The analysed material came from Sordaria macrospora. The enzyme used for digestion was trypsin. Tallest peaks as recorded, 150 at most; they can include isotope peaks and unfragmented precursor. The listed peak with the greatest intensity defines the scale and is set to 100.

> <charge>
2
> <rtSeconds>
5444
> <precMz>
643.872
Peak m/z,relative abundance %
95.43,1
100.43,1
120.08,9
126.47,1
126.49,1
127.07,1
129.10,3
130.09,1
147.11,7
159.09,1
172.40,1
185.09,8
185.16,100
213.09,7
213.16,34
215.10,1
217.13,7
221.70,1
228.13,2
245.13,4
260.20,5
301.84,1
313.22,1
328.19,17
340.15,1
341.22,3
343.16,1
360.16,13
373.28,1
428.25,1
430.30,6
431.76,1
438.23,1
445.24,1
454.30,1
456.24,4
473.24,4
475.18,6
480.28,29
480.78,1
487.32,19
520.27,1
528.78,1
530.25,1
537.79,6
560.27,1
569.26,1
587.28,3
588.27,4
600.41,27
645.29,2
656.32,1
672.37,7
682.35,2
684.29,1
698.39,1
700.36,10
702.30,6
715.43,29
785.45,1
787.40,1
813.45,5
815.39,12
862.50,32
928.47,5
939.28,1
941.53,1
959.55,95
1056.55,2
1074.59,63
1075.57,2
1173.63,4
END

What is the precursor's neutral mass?
Result 1285.729 Da; calc: (m/z − 1.00728) × 2.

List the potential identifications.
LVDPFDLGGLIK (prob. 0.99)

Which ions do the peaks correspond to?
185.16 (a2) | 959.55 (y9) | 1074.59 (y10) | 213.16 (b2) | 862.50 (y8) | 480.28 (y9²⁺) | 715.43 (y7) | 600.41 (y6) | 487.32 (y5) | 328.19 (b3) | 360.16 (int(DPF)) | 120.08 (immonium F) | 185.09 (int(DP-CO)) | 147.11 (y1) | 213.09 (int(DP)) | 217.13 (int(PF-CO)) | 430.30 (y4) | 475.18 (int(DPFD)) | 537.79 (y10²⁺) | 260.20 (y2) | 245.13 (int(PF)) | 473.24 (int(PFDL)) | 587.28 (int(PFDLGG)) | 129.10 (y1-H2O) | 341.22 (int(LGGL)) | 228.13 (int(LGG)) | 215.10 (int(VD)) | 130.09 (y1-NH3) | 431.76 (y8²⁺) | 941.53 (y9-H2O) | 480.78 (y9²⁺ 13C) | 373.28 (y3) | 343.16 (int(DLGG))

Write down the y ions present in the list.
y1, y2, y3, y4, y5, y6, y7, y8, y9 and y10.

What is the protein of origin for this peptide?
RTA1 domain protein (SMACR_03520, A0A8S9A5E0), residues 301 to 312.